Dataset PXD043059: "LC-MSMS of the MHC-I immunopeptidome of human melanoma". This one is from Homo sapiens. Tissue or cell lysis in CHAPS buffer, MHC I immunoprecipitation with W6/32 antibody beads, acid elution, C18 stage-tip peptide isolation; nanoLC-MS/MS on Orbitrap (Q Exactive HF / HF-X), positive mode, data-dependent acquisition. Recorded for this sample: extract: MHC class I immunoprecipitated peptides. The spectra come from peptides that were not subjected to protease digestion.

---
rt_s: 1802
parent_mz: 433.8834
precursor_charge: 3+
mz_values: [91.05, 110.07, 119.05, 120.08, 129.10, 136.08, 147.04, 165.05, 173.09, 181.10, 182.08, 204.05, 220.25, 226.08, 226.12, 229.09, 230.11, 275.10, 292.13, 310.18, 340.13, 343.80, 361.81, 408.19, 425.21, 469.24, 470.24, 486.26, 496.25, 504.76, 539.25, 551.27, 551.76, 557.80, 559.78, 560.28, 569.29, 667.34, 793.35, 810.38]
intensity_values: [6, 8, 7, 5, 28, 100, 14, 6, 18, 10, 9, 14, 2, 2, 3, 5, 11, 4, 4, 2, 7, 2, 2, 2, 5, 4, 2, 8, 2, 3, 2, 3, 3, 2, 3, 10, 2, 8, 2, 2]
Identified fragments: y1+ +Y at 182.08, y2+ +K at 310.18, y4+ +ND at 539.25, y5+ +K at 667.34, y8++ +NNI at 504.76, b2+ +YQ at 292.13, b9++ at 559.78, y8-NH3++ at 496.25, y9-NH3++ at 560.28, b2-NH3+ at 275.10, b9-NH3++ at 551.27, int(NN) at 229.09, int(QNNI) at 470.24, int(KNDK) at 486.26, immonium Y at 136.08
Candidate: YQNNIKNDKY
P(correct): 99%
Not ruled out: none found
Chemical formula: C57H86N16O19; Monoisotopic mass: 1298.6255 Da; Error: +2.2 ppm; Cleavages seen: 5 of 9; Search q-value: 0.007; Species: Homo sapiens; Measured neutral mass: 1298.628 Da